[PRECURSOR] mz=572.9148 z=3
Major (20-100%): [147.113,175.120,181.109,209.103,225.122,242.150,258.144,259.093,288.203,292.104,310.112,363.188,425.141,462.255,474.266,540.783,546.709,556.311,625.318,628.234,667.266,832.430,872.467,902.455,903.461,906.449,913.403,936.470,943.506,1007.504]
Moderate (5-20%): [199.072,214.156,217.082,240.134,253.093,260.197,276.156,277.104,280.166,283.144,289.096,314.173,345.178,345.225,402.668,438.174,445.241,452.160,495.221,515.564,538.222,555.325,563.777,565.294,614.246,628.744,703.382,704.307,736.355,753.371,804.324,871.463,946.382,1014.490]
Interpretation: GDHDLEHC[+57.0215]QYVSEK
Posterior probability: 99%
Modifications: carbamidomethylation on C8
Elemental formula: C71H105N21O27S
Cleavages seen: 12 of 13
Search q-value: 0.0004
Measured neutral mass: 1715.723 Da
Cleavage: one end was not made by the enzyme
Annotated peaks: 147.113 = y1; 258.144 = y2-H2O; 276.156 = y2; 292.104 = b3-H2O; 310.112 = b3; 345.178 = y3-H2O; 363.188 = y3; 402.668 = b7^2+; 425.141 = b4; 452.160 = internal-C[+57.0215]QY; 462.255 = y4; 495.221 = internal-HDLE; 515.564 = y12^3+; 538.222 = b5; 546.709 = b9^2+; 625.318 = y5; 628.234 = b10^2+; 667.266 = b6; 704.307 = y11^2+; 736.355 = y6-NH3; 753.371 = y6; 804.324 = b7; 913.403 = y7

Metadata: The material is from Rattus norvegicus. Experimental condition: strain: Sprague-Dawley; material: liver; treatment: none (standard diet alone); dose: 0 mg/kg body weight; medium: standard diet; time: 12 weeks. Digestion: trypsin. For these measurements the instrument was Q Exactive and fragmentation was done by HCD.